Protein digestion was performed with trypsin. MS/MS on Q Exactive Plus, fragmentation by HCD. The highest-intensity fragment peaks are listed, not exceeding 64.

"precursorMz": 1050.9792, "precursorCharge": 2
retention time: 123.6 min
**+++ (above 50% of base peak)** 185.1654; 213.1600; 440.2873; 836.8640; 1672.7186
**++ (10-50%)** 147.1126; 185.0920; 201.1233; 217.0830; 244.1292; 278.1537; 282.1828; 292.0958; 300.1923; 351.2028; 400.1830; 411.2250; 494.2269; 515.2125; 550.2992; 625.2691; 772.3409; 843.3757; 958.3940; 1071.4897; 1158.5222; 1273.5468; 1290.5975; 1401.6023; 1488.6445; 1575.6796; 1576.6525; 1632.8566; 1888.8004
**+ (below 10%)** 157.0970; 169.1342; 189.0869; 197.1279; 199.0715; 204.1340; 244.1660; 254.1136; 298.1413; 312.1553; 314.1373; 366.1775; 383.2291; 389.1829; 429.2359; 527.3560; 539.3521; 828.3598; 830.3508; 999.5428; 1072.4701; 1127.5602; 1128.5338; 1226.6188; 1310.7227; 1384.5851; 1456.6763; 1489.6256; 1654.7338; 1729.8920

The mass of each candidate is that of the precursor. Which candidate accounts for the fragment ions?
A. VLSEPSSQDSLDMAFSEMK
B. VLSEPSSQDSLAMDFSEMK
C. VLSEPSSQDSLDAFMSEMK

Candidate C. Ion types: b and y; matched: 17 for A, 16 for B and 19 for C.

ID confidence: 99%
Fragment assignments:
mz,ion
147.1126,y(1)
157.0970,int. PS-CO
185.0920,int. PS
185.1654,a(2)
189.0869,int. SE-CO
199.0715,int. SE-H2O
201.1233,int. LS
213.1600,b(2)
217.0830,int. SE
278.1537,y(2)
282.1828,b(3)-H2O
300.1923,b(3)
314.1373,int. SEP
389.1829,y(3)-H2O
400.1830,int. PSSQ
411.2250,b(4)-H2O
429.2359,b(4)
494.2269,y(4)
515.2125,int. PSSQD
625.2691,y(5)
772.3409,y(6)
828.3598,y(15)-NH3++
836.8640,y(15)++
843.3757,y(7)
958.3940,y(8)
1071.4897,y(9)
1158.5222,y(10)
1273.5468,y(11)
1384.5851,y(12)-NH3
1401.6023,y(12)
1488.6445,y(13)
1575.6796,y(14)
1672.7186,y(15)
1888.8004,y(17)